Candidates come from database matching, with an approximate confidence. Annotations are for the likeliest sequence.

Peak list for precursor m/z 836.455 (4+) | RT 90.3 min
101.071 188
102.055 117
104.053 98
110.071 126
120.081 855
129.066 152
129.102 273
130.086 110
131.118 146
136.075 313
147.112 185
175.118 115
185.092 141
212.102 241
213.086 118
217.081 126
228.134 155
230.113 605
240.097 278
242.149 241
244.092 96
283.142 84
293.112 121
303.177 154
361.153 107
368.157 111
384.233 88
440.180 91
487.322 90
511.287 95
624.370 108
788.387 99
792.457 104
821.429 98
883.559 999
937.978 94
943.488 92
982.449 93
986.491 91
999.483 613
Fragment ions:
147.112	y1
487.322	y4
883.559	y8
384.233	b3
821.429	b15++
129.102	y1-H2O
130.086	y1-NH3
511.287	b9-H2O++
101.071	a1
624.370	internal PSLVNI
102.055	Imm-E
104.053	Imm-M
120.081	Imm-F
Interpretation: QRVPTKLESLMGSVDLFSEDNIPSLVNILK
Reliability: 0.60

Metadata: The sample under study is from Mus musculus. Recorded for this sample: strain: Fh1-/- clone 1 cell line; material: cells; genotype: Fh1 knockout; time: 48 hours culture; extract: RIME immunoprecipitation, on-bead tryptic digest. Digestion protease: trypsin. Precursors were fragmented using HCD; instrument: Q Exactive HF.